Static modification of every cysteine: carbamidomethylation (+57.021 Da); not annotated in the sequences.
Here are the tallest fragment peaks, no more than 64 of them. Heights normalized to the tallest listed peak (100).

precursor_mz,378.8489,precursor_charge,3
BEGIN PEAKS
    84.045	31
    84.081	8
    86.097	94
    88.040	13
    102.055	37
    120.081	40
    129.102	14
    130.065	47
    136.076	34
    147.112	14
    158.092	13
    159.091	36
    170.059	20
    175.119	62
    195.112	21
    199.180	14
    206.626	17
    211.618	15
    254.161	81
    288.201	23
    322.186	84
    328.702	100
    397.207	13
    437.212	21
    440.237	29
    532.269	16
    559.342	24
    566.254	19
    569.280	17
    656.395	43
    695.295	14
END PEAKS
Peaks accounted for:
175.119,y1 +R
322.186,y2 +F
437.212,y3 +D
566.254,y4 +E
695.295,y5 +E
254.161,b2 +RP
440.237,b3 +W
569.280,b4 +E
158.092,y1-NH3
211.618,b3-H2O++
84.045,imm E-H2O
88.040,imm D
102.055,imm E
120.081,imm F
159.091,imm W
Peptide candidates:
  RPWEEDFR (99%)
PTMs: none; Calculated monoisotopic mass: 1133.5254 Da; Protein match: RNA-binding protein 12B (RBM12B, Q8IXT5); Position in protein: 597-604

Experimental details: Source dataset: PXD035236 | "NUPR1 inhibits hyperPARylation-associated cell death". The sample derives from Homo sapiens. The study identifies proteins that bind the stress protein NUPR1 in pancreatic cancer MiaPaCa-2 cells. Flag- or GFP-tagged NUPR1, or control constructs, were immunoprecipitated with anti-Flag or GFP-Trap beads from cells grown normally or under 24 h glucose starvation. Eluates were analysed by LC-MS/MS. The sample: strain: MiaPaCa-2; material: cell lysate immunoprecipitate; genotype: Flag-NUPR1 overexpression; treatment: control (complete DMEM); time: 24 h; extract: anti-Flag immunoprecipitation. The protein sample was treated with trypsin for digestion. Mass spectrometer: Q Exactive Plus. Fragmentation method: HCD.